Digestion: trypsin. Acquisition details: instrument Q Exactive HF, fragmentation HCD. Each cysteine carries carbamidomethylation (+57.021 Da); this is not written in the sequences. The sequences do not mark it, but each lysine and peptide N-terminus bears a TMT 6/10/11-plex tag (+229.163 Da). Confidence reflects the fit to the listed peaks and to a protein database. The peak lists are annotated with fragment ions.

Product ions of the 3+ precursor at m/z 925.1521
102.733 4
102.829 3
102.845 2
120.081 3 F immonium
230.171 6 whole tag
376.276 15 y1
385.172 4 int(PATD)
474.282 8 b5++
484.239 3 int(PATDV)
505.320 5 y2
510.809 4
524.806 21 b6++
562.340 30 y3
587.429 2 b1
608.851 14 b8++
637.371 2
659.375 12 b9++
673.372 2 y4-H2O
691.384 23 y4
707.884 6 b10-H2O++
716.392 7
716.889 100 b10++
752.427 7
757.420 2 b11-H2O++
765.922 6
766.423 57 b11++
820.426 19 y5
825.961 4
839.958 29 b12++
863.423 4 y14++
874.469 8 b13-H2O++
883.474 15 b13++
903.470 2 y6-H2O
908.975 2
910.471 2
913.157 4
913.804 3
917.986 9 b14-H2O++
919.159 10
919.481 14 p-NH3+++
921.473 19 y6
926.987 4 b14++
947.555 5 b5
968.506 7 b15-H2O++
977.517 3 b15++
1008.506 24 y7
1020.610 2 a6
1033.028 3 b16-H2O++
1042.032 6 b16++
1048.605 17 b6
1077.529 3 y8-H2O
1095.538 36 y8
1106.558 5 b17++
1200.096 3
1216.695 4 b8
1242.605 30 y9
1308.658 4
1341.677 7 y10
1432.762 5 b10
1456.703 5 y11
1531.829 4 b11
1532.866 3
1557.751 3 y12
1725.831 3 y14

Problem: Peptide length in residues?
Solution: The peptide has 20 residues.

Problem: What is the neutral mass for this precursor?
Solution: 2772.434 Da = 3 × (m/z − 1.00728).

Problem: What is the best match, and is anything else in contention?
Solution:
1. KGSSETPATDVFSSTEEGEK [99%]